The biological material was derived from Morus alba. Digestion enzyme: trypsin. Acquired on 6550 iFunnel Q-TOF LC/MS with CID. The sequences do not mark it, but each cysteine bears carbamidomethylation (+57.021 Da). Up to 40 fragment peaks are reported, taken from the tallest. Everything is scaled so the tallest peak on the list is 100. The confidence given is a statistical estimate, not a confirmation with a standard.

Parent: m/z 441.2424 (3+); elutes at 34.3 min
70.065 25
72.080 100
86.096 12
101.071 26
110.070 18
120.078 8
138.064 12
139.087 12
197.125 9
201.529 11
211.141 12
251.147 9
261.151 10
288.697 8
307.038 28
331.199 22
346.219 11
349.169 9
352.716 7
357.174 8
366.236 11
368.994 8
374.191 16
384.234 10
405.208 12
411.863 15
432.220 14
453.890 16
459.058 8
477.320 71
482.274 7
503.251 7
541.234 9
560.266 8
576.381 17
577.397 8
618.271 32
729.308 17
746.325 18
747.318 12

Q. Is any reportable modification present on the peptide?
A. Modifications to report: none.

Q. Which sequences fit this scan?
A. HLIIVQDGDPSK, probability 99%

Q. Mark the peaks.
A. imm(P) at 70.065, imm(V) at 72.080, imm(L/I) at 86.096, imm(Q) at 101.071, imm(H) at 110.070, b2 at 251.147, b5++ at 288.697, y3 at 331.199, b3-H2O at 346.219, b4 at 477.320, y5 at 503.251, b5 at 576.381, y6 at 618.271, y7-NH3 at 729.308, y7 at 746.325